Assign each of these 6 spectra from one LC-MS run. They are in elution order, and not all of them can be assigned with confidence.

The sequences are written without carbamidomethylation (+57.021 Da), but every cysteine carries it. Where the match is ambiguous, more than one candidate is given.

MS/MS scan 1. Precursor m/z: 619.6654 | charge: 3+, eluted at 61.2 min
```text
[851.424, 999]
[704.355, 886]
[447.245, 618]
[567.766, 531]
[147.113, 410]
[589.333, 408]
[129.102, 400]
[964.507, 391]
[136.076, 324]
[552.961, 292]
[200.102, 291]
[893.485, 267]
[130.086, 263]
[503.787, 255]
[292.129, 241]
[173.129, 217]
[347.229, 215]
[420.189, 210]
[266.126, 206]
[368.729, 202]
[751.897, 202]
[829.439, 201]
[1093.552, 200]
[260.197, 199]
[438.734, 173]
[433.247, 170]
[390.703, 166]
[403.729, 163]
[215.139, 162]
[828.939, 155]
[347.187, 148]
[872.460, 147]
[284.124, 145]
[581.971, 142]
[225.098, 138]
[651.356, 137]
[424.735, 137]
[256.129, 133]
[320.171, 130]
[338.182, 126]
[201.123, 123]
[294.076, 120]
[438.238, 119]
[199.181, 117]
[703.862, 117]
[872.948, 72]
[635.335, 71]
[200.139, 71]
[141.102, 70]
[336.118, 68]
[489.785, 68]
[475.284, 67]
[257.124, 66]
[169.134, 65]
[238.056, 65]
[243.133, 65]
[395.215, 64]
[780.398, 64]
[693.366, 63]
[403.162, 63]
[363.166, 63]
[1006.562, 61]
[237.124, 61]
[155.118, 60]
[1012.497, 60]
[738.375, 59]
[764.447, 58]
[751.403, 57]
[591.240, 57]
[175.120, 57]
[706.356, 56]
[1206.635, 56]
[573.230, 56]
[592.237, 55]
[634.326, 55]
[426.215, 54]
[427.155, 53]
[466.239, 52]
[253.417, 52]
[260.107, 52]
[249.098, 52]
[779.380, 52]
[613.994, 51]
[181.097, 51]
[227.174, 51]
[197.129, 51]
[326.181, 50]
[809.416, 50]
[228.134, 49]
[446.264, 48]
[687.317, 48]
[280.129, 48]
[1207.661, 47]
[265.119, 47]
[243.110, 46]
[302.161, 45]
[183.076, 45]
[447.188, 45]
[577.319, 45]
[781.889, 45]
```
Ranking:
1. LTHQK[+43.0058]LELFDNQSIK, probability 0.75
2. [+43.0058]-LTHQKLELFDNQSIK, probability 0.10
3. anything else, probability 0.15
Too few site-determining ions to place the modification firmly.
Organism: Nematostella vectensis
Identified fragments for the leading candidate:
mz,ion
129.10,y1-H2O
130.09,y1-NH3
147.11,y1
173.13,internal SI-CO
197.13,b2-H2O
201.12,internal SI
215.14,b2
243.11,internal NQ
243.13,internal LE
260.20,y2
266.13,internal HQ
326.18,b5^2+
347.23,y3
426.22,y7^2+
438.24,b7-H2O^2+
438.73,b7-NH3^2+
447.25,b7^2+
475.28,y4
503.79,b8^2+
577.32,b9^2+
581.97,y14^3+
589.33,y5
613.99,precursor-NH3^3+
634.33,b5-NH3
651.36,b5
704.36,y6
764.45,b6
851.42,y7
872.46,y14^2+
893.49,b7
964.51,y8
1006.56,b8
1093.55,y9
1206.64,y10

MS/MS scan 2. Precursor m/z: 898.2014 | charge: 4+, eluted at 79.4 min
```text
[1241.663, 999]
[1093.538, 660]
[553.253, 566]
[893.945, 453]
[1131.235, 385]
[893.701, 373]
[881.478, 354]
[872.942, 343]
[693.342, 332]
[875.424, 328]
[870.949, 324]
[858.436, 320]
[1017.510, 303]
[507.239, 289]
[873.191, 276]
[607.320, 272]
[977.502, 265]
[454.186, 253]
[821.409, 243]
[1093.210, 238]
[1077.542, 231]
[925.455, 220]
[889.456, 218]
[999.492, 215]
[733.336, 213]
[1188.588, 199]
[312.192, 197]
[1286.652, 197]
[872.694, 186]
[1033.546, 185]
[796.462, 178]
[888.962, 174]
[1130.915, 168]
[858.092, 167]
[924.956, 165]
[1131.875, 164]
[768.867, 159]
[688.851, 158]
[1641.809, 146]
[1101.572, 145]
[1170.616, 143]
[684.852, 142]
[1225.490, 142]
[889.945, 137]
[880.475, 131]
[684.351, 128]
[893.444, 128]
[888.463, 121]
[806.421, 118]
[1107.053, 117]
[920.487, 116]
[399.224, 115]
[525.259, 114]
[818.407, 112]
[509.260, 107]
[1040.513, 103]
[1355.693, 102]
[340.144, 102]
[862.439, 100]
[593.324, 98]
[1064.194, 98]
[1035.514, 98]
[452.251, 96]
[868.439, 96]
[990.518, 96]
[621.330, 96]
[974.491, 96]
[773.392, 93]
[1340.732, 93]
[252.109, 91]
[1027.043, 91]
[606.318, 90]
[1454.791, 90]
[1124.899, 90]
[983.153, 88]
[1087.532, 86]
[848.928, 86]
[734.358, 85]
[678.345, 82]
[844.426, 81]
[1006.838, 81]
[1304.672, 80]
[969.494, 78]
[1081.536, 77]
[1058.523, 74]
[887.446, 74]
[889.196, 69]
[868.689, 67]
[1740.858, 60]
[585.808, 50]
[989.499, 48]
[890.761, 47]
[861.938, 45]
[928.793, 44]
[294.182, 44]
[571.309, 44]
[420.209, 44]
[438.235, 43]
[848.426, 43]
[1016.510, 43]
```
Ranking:
1. TPLSATAHTHPVYCVNVVGTQNAHNLISVSTDGK selected as M+1, probability 0.99
Elemental formula: C154H246N46O51S | Explained intensity: 65% | Bond coverage: 25 of 33 | Organism: Nematostella vectensis | Stretches of unproven order: H8-H10, P11-V12, G19-Q21, T31-K34
Identified fragments:
mz,ion
252.11,internal HN
294.18,b3-H2O
312.19,b3
399.22,b4
420.21,y4
452.25,b5-H2O
507.24,y5
509.26,b10^2+
571.31,b6
585.81,y11^2+
606.32,y6
607.32,b12^2+
621.33,y12^2+
678.35,y13^2+
688.85,b13^2+
693.34,y7
733.34,internal PVYCVN
768.87,b14^2+
806.42,y8
818.41,b15^2+
821.41,y16^2+
848.43,y32^4+
858.09,y24^3+
861.94,y17-H2O^2+
862.44,b9-H2O
870.95,y17^2+
872.69,y33^4+
872.94,y33^4+ iso1
873.19,y33^4+ iso2
875.42,b16^2+
890.76,b25^3+
893.44,precursor-H2O^4+
893.70,precursor-NH3^4+
893.95,precursor-NH3^4+ iso1
920.49,y18^2+
924.96,b17^2+
925.46,b17^2+ iso1
974.49,b18^2+
977.50,y19^2+
983.15,y27^3+
999.49,b10-H2O
1006.84,y28^3+
1016.51,y10-NH3
1017.51,b10
1027.04,y20^2+
1033.55,y10
1040.51,y29^3+
1064.19,y30^3+
1093.21,y31^3+
1093.54,y31^3+ iso1
1107.05,y21^2+
1130.92,y32^3+
1170.62,y11
1188.59,y22^2+
1241.66,y12
1286.65,y24^2+
1355.69,y13
1641.81,y16

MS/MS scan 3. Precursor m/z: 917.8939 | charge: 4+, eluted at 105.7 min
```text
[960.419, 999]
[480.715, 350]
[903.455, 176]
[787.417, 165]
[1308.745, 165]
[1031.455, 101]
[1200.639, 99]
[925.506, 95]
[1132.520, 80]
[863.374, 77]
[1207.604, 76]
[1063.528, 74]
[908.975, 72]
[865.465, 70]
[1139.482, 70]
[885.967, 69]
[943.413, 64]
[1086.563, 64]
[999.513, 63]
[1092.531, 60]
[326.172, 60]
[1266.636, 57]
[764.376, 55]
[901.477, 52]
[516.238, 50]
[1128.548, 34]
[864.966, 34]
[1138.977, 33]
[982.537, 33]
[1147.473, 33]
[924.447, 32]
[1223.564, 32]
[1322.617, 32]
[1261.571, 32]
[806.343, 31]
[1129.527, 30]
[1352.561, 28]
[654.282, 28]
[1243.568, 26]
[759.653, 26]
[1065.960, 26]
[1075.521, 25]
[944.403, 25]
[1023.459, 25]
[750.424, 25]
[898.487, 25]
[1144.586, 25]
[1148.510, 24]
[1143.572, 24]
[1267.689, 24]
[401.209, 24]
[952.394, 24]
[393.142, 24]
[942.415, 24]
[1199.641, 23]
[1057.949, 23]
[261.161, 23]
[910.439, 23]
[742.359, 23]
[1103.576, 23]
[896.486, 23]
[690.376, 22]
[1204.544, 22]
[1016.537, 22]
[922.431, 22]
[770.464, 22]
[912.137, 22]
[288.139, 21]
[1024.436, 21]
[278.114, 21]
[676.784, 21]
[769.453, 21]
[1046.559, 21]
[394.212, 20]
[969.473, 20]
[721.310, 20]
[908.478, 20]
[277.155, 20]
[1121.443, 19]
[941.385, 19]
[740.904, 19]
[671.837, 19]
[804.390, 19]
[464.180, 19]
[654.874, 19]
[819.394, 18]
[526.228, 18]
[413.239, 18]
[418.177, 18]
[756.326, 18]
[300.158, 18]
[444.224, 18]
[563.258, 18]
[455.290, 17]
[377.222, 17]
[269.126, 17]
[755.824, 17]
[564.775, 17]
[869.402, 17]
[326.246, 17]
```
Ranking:
1. YNDAKECAANGGTWTEFTN[+0.9840]YLETAPGNEQQCK, probability 0.55
2. YNDAKECAANGGTWTEFTNYLETAPGNEQQCK selected as M+1, probability 0.30
3. anything else, probability 0.15
The 1 Da shift has two readings: isotope or deamidation.
Organism: Nematostella vectensis
Identified fragments for the leading candidate:
mz,ion
269.13,internal PGN
277.16,internal YL
278.11,b2
393.14,b3
418.18,y3-NH3
464.18,b4
480.72,y8^2+
516.24,y9^2+
526.23,internal PGNEQ
563.26,y4
654.28,internal PGNEQQ
676.78,b13^2+
721.31,b6
806.34,y6
863.37,y7
942.42,y8-H2O
952.39,b8
960.42,y8
1031.46,y9
1065.96,y18^2+
1132.52,y10
1138.98,b20-H2O^2+
1139.48,b20-H2O^2+ iso1
1261.57,y11
1352.56,b13

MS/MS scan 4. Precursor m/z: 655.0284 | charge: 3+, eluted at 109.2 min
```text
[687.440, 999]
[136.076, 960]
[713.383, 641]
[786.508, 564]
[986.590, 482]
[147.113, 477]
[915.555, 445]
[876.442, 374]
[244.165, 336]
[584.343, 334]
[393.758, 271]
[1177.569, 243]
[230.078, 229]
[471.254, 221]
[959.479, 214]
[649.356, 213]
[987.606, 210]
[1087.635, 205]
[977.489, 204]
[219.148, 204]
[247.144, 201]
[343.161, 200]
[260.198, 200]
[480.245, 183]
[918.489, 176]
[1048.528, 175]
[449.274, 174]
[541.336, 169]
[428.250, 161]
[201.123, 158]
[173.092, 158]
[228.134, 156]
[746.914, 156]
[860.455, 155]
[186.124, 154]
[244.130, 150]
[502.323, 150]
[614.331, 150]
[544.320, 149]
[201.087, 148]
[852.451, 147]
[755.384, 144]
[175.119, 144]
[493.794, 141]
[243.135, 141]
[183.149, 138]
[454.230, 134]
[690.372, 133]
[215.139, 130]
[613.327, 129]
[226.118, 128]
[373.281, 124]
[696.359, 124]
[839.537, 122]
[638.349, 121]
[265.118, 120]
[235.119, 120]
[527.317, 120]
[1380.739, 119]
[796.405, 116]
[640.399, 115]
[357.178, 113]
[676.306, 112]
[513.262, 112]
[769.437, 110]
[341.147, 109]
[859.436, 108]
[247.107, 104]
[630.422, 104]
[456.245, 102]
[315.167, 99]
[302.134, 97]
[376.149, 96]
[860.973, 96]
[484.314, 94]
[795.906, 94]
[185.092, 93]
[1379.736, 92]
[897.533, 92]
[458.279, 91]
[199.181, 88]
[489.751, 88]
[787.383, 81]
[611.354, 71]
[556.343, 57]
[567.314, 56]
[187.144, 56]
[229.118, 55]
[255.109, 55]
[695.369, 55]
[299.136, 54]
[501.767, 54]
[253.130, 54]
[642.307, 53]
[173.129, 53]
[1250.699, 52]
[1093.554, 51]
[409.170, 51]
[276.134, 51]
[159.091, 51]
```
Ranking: unknown

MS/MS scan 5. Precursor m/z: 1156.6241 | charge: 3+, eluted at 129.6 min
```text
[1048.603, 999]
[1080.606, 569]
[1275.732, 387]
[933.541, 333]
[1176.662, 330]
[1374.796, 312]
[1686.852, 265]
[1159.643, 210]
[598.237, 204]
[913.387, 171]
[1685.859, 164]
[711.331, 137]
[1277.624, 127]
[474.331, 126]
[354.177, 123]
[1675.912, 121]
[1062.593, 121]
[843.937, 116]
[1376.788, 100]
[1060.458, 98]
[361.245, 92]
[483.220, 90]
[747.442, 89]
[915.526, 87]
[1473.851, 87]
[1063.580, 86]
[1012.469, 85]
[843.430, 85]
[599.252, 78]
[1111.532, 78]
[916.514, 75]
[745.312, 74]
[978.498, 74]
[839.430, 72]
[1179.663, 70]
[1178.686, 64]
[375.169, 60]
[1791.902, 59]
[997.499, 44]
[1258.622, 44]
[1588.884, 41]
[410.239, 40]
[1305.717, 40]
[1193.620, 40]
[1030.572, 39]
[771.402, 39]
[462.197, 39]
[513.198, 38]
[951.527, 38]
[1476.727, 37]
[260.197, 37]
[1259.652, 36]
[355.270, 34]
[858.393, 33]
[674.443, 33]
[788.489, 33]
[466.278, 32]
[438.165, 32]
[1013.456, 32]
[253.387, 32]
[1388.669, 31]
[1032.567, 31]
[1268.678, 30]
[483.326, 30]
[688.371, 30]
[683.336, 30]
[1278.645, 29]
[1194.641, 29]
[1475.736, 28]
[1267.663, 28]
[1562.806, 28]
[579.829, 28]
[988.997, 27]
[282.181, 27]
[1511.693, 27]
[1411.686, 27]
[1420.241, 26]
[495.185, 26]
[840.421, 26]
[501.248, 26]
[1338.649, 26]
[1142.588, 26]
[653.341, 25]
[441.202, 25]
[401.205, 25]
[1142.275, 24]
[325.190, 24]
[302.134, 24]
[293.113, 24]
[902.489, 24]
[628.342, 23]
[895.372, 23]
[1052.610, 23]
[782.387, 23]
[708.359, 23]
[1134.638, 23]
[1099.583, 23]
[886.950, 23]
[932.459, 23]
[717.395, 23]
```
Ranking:
1. KLIQTYSVFPQQEDISDVVVQPYNSILTLK selected as M+2, probability 0.99
Elemental formula: C159H253N37O49 | Explained intensity: 61% | Bond coverage: 21 of 29 | Organism: Nematostella vectensis | Stretches of unproven order: K1-I3, T5-Y6, S7-V8, P10-Q11, P22-Y23, S25-I26, L29-K30
Identified fragments:
mz,ion
260.20,y2
302.13,internal SDV
354.18,internal PQQ
355.27,b3
361.25,y3
375.17,internal PYN
401.21,internal SDVV
462.20,internal PYNS
474.33,y4
483.22,internal PQQE
483.33,b4
501.25,internal FPQQ
579.83,y10-H2O^2+
674.44,y6
688.37,internal PYNSIL
711.33,internal PQQEDI
717.40,b12^2+
747.44,b6
788.49,y7
839.43,b14^2+
886.95,b15-H2O^2+
915.53,b8-H2O
916.51,b8-NH3
933.54,b8
1048.60,y9
1052.61,a9
1062.59,b9-H2O
1063.58,b9-NH3
1080.61,b9
1159.64,b10-H2O
1176.66,y10
1193.62,y21^2+
1275.73,y11
1305.72,b11
1374.80,y12
1473.85,y13
1562.81,b13
1588.88,y14
1675.91,y15

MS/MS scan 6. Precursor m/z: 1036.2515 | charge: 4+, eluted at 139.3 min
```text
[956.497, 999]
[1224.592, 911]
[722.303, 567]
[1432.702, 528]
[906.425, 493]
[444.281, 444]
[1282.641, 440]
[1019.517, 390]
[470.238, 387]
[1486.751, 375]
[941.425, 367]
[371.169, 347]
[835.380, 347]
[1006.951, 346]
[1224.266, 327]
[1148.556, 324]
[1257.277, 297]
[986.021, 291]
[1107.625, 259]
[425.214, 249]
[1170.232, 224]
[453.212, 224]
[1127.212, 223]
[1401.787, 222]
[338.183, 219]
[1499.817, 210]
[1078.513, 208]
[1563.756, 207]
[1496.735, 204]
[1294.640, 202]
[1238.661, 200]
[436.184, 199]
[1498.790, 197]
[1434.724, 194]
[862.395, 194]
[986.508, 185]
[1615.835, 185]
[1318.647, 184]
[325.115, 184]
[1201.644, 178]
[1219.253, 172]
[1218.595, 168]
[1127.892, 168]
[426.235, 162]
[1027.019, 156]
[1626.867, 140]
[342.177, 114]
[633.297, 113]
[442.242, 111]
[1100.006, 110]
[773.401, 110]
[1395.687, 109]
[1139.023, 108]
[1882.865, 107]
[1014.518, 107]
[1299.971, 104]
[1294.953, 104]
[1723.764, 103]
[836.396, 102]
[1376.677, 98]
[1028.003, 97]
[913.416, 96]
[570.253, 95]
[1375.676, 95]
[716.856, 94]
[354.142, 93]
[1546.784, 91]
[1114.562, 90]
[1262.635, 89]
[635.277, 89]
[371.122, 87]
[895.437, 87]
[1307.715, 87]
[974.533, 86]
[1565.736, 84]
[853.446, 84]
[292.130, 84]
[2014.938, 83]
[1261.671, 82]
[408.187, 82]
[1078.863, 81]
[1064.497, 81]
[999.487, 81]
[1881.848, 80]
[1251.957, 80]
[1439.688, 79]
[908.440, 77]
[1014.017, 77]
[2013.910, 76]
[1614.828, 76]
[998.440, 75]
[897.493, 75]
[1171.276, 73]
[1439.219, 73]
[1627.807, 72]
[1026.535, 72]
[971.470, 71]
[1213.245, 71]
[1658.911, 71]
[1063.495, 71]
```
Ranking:
1. GGQQVYQFLEDSPKPVVAAIMGTCMGGGLELALSCHYR selected as M+2, probability 0.99
Elemental formula: C180H283N49O55S4 | Explained intensity: 46% | Bond coverage: 21 of 37 | Stretches of unproven order: G1-Q3, L9-A19, G22-T23, G28-L29, C35-H36, Y37-R38
Identified fragments:
mz,ion
292.13,internal YQ
338.18,y2
354.14,b4-NH3
371.17,b4
442.24,a5
453.21,b5-NH3
470.24,b5
633.30,b6
635.28,y4
716.86,y13^2+
722.30,y5
835.38,y6
862.40,y15^2+
906.43,y7
908.44,b8
941.43,y17^2+
998.44,y18-NH3^2+
999.49,b19-NH3^2+
1006.95,y18^2+
1019.52,y8
1063.50,y19^2+
1127.21,y31^3+
1148.56,y9
1224.27,y33^3+
1224.59,y23-H2O^2+
1257.28,y34^3+
1299.97,y35^3+
1318.65,y11
1375.68,y12
1376.68,y12 iso1
1432.70,y13
1496.74,b29^2+
1563.76,y14
1723.76,y15
1881.85,y17
1882.87,y17 iso1

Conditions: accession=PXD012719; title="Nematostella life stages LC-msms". Organism(s): Nematostella vectensis. Digest: trypsin. Instrument = Q Exactive; fragmentation = HCD.